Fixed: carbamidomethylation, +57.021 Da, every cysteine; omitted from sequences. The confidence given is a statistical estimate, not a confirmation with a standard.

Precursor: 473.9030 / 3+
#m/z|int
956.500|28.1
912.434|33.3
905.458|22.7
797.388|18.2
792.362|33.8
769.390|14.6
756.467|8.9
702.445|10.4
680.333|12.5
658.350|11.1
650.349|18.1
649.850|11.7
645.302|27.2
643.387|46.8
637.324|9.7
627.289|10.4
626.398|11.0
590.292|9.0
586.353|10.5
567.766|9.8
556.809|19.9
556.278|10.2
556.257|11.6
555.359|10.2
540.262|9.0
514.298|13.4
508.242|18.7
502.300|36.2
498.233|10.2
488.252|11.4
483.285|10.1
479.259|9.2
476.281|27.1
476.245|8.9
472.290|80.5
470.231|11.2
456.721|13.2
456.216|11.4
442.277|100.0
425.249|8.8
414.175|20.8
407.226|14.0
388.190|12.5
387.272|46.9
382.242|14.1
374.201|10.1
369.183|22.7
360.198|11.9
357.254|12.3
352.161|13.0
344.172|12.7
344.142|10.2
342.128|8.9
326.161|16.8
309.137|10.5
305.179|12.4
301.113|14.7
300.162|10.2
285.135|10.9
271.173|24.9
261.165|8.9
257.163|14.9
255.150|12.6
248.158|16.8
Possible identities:
- LTANDLFHEMTK (90%)
Modifications: none | Formula: C62H98N16O20S | Calculated monoisotopic mass: 1418.6864 Da | Precursor mass error: +0.5 ppm | Intensity explained: 12% | Bond coverage: 6 of 11 | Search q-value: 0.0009 | Measured neutral mass: 1418.687 Da
Marked peaks: 248.158 is y2 | 508.242 is y4 | 567.766 is y9²⁺ | 627.289 is y5-H2O | 645.302 is y5 | 792.362 is y6 | 905.458 is y7

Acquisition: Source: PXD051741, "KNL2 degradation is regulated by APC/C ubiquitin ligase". Biological source: Arabidopsis thaliana. The sample: extract: IgG bead affinity purification, in-gel tryptic digest. The proteins were cleaved with trypsin. For these measurements the instrument was maXis.